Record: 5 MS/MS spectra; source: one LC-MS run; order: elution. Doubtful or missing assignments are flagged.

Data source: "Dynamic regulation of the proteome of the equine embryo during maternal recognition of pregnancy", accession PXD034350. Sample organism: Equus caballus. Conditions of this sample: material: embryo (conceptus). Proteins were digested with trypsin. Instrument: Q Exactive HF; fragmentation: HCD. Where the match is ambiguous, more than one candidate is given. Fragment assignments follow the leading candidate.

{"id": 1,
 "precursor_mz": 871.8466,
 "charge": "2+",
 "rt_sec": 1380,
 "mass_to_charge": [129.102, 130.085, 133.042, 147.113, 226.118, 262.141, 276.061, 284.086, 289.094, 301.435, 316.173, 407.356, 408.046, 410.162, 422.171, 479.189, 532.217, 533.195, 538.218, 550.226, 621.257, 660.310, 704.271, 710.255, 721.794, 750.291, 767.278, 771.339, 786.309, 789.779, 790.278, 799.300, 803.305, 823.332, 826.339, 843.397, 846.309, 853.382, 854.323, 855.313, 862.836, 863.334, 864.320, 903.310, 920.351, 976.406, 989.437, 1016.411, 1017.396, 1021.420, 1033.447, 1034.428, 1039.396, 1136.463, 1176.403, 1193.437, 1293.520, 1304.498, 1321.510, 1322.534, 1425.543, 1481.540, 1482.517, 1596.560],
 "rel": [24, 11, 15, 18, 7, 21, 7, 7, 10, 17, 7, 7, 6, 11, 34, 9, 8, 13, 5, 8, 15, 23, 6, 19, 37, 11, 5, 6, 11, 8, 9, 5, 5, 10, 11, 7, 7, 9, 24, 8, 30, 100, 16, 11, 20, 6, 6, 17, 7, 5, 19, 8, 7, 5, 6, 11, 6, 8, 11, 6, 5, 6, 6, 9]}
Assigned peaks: 147.11 y1+ +K, 262.14 y2+ +D, 422.17 y3+ +C[Carbamidomethyl], 550.23 y4+ +Q, 710.26 y5+ +C[Carbamidomethyl], 823.33 y6+ +L, 721.79 y11++, 704.27 b5+, 920.35 b7+ +SE, 1033.45 b8+ +L, 1321.51 b10+ +C[Carbamidomethyl]Q, 1481.54 b11+ +C[Carbamidomethyl], 1596.56 b12+ +D, 129.10 y1-H2O+, 130.09 y1-NH3+, 532.22 y4-H2O+, 533.20 y4-NH3+, 1021.42 y8-H2O+, 1425.54 y11-NH3+, 799.30 y12-NH3++, 284.09 b2-NH3+, 903.31 b7-NH3+, 1016.41 b8-NH3+, 1304.50 b10-NH3+, 789.78 b12-H2O++, 790.28 b12-NH3++, 1293.52 a10+, 862.84 parent-H2O++, 863.33 parent-NH3++, 276.06 int C[Carbamidomethyl]D, 289.09 int C[Carbamidomethyl]Q, 133.04 immonium C(cam)
Likeliest peptide: QD[Carbamidomethyl]SC[Carbamidomethyl]RSELC[Carbamidomethyl]QC[Carbamidomethyl]DK
Estimated confidence: 55%
Lower-ranked matches: [Carbamidomethyl]-QDSC[Carbamidomethyl]RSELC[Carbamidomethyl]QC[Carbamidomethyl]DK (15%)
The fragments leave the site open.
Neutral mass: 1741.679 Da

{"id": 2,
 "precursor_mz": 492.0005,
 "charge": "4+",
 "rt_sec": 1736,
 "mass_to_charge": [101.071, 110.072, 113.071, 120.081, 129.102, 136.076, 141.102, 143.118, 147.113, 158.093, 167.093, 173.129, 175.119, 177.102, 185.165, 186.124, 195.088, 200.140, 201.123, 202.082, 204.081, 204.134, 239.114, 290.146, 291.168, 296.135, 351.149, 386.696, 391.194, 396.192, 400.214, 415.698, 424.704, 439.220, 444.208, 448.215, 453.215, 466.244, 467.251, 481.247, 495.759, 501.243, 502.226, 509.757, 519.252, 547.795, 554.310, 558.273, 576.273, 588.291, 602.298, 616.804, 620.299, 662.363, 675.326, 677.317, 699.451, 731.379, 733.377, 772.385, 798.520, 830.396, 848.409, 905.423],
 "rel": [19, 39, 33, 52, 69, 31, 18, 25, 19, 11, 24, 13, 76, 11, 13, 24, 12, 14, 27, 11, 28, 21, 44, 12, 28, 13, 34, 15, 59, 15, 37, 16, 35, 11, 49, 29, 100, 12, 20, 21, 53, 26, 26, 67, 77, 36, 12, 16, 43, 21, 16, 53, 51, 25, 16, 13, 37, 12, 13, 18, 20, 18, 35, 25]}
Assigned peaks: 175.12 y1+ +R, 290.15 y2+ +D, 391.19 y3+ +T, 519.25 y4+ +Q, 620.30 y5+ +T, 733.38 y6+ +L, 848.41 y7+ +D, 424.70 y7++, 239.11 b2+ +TH, 296.14 b3+ +G, 396.19 b7++, 905.42 b8+ +N, 453.22 b8++, 509.76 b9++ +I, 616.80 b11++ +VD, 158.09 y1-NH3+, 501.24 y4-H2O+, 502.23 y4-NH3+, 830.40 y7-H2O+, 444.21 b8-H2O++, 167.09 int HG-CO, 195.09 int HG, 202.08 int SN, 466.24 int GIH[Carbamidomethyl]T, 101.07 immonium Q, 110.07 immonium H
Likeliest peptide: THGIH[Carbamidomethyl]TSNIVDLTQTDR
Estimated confidence: 40%
Lower-ranked matches: TH[Carbamidomethyl]GIHTSNIVDLTQTDR (15%); [Carbamidomethyl]-THGIHTSNIVDLTQTDR (10%)
The fragments leave the site open.
Neutral mass: 1963.973 Da

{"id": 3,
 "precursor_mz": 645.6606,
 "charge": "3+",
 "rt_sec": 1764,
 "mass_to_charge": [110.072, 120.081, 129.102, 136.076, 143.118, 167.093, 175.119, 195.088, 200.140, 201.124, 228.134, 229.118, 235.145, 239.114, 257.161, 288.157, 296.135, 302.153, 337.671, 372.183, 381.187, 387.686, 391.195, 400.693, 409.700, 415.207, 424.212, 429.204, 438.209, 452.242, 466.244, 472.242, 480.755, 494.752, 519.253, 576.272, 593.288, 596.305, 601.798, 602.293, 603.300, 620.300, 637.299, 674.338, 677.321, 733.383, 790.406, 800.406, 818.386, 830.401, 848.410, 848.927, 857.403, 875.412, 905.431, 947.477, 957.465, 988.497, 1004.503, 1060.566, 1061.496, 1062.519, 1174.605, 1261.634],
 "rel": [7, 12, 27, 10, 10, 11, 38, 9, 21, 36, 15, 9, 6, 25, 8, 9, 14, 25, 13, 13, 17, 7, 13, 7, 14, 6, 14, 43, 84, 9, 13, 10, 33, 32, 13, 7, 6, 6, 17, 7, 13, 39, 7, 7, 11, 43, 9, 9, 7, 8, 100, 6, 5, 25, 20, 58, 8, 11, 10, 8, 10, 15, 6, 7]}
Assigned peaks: no ion series assigned
Likeliest peptide: unassigned
Neutral mass: 1933.960 Da

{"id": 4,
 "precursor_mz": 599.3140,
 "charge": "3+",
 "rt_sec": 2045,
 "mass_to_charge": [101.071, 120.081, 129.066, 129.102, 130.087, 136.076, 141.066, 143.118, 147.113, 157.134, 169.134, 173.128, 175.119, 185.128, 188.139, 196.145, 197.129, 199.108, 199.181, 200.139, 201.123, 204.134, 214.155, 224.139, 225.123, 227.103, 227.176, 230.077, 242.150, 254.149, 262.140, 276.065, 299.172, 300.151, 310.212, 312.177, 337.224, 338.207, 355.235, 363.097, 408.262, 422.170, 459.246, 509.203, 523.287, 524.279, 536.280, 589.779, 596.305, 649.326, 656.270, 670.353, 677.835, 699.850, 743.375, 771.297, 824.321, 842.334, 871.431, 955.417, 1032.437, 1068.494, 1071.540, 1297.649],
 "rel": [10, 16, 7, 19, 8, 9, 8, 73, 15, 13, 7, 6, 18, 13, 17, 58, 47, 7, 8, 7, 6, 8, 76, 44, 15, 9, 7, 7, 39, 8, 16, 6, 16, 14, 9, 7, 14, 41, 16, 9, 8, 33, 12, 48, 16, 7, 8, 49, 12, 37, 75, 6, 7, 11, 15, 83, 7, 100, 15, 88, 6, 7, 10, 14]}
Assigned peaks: no ion series assigned
Likeliest peptide: no confident match
Neutral mass: 1794.920 Da

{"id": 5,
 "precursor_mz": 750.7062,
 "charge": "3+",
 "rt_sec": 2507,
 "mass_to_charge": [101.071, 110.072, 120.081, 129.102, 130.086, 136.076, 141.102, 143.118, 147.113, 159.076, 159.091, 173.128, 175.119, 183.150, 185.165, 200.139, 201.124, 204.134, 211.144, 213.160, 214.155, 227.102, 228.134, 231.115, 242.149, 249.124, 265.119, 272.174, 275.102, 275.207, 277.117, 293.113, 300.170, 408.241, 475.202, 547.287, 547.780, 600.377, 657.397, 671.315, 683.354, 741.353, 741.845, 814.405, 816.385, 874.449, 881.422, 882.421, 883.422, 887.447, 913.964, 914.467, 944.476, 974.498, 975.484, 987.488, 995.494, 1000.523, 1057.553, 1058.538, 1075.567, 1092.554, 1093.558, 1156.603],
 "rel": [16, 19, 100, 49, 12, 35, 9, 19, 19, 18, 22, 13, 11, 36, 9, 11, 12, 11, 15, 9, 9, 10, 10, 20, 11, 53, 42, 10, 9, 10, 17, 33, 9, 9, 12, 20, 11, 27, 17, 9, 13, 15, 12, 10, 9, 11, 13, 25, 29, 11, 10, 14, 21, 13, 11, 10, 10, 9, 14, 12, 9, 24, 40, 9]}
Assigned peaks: 147.11 y1+ +K, 275.21 y2+ +K, 657.40 y5+ +PE[Carbamidomethyl]V, 887.45 y7+ +DD, 944.48 y8+ +G, 1057.55 y9+ +L, 1156.60 y10+ +V, 913.96 y16++, 987.49 y17++ +F, 277.12 b2+ +EF, 129.10 y1-H2O+, 130.09 y1-NH3+, 249.12 a2+, 110.07 immonium H, 120.08 immonium F, 914.47 y16++ M+1
Likeliest peptide: EFFSLFDHAVLGDDPE[Carbamidomethyl]VKK
Estimated confidence: 25%
Lower-ranked matches: EFFSLFDHAVLGD[Carbamidomethyl]DPEVKK (25%); EFFSLFDHAVLGDD[Carbamidomethyl]PEVKK (20%)
The fragments leave the site open.
Neutral mass: 2249.097 Da